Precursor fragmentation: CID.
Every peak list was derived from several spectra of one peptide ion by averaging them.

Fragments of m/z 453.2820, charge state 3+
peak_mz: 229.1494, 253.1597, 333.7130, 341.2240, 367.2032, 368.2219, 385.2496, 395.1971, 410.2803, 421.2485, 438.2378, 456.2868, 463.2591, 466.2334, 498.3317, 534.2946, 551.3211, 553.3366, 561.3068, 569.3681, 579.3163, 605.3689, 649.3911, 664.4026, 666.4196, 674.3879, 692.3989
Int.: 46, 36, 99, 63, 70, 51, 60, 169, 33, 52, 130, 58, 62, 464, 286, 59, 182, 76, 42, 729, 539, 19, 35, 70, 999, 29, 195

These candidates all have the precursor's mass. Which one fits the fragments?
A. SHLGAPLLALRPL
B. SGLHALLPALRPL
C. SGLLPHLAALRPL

Option B: SGLHALLPALRPL. The matched b and y ions number 6 for A, 10 for B and 4 for C.

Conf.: confident, 99%
Matched peaks: y6 at 666.4196, y5 at 569.3681, b6 at 579.3163, b5 at 466.2334, y4 at 498.3317, b7 at 692.3989, a6 at 551.3211, b4 at 395.1971, a5 at 438.2378, y6++ at 333.7130, a4 at 367.2032, a7 at 664.4026, internal ALR at 341.2240, y3 at 385.2496, y3-NH3 at 368.2219, y2 at 229.1494, b6-H2O at 561.3068, y6-NH3 at 649.3911, b7-H2O at 674.3879